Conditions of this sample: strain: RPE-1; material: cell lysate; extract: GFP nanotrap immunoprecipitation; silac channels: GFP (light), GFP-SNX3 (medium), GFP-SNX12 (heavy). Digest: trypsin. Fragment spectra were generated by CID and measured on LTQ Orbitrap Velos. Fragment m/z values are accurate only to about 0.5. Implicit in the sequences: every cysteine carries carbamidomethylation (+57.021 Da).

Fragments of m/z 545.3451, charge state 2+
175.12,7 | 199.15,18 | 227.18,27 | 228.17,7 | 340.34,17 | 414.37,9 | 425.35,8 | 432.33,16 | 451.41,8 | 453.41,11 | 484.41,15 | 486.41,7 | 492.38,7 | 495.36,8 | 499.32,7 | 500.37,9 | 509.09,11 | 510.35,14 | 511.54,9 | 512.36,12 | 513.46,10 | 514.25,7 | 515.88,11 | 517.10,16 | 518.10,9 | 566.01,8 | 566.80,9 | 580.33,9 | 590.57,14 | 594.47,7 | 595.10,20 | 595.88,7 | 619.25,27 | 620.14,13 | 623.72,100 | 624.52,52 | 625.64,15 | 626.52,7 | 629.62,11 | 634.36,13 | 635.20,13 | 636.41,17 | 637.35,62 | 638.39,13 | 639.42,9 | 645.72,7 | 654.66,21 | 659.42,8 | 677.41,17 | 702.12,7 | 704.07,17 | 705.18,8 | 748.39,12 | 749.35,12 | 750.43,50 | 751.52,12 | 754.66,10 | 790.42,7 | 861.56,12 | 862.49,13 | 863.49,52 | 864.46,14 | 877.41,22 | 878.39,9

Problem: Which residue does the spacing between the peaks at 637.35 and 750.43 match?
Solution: Difference 113.08, in line with leucine or isoleucine (L/I) (residue mass 113.08).

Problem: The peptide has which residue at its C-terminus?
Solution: Residue: lysine (K).

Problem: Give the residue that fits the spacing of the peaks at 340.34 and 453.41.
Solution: Observed difference: 113.07. Matching residue: leucine or isoleucine (L/I). Residue mass: 113.08.

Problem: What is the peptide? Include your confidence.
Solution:
#1 ILIIGESGVGK(+4.03): 99%

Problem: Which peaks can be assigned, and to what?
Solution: y5 451.41, y6 580.33, y7 637.35, y8 750.43, y9 863.49, y9(2+) 432.33, b2 227.18, b3 340.34, b4 453.41, b5 510.35, b5-H2O 492.38, a2 199.15, a4 425.35, y7 13C 638.39, y8 13C 751.52, y9 13C 864.46

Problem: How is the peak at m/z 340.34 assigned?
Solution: The identity of the m/z 340.34 peak is b3: the first 3 residues (ILI), charge 1+.